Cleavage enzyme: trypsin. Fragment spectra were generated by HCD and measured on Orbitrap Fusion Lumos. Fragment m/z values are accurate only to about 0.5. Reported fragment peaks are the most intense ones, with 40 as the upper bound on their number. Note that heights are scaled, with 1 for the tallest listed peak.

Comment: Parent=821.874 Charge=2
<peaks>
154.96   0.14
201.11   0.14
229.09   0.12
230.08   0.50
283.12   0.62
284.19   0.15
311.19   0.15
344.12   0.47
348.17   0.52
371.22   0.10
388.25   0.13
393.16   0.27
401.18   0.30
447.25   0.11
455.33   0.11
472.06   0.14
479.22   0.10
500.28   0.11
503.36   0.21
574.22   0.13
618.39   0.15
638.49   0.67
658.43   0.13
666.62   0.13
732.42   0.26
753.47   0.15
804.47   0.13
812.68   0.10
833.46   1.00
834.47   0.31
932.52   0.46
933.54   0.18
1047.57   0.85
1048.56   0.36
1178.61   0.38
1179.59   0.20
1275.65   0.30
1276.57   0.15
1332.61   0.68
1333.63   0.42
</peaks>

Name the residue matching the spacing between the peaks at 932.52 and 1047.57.
The residue mass of aspartate (D) is 115.03, which matches the gap of 115.05.

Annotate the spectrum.
388.25 [y3 +QIK]; 503.36 [y4 +D]; 618.39 [y5 +D]; 732.42 [y6 +N]; 833.46 [y7 +T]; 932.52 [y8 +V]; 1047.57 [y9 +D]; 1178.61 [y10 +M]; 1275.65 [y11 +P]; 638.49 [y11++]; 1332.61 [y12 +G]; 311.19 [b2 +FY]; 371.22 [y3-NH3]; 447.25 [b4-H2O]; 283.12 [a2]; 812.68 [parent-H2O++]; 834.47 [y7 M+1]; 933.54 [y8 M+1]; 1048.56 [y9 M+1]; 1179.59 [y10 M+1]; 1276.57 [y11 M+1]; 1333.63 [y12 M+1]

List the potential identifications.
1. FYGPMDVTNDDQIK (secure)

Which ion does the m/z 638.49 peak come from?
At m/z 638.49 the ion is y11++, which denotes the last 11 residues (PMDVTNDDQIK), charge 2+.

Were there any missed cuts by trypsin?
The peptide contains none.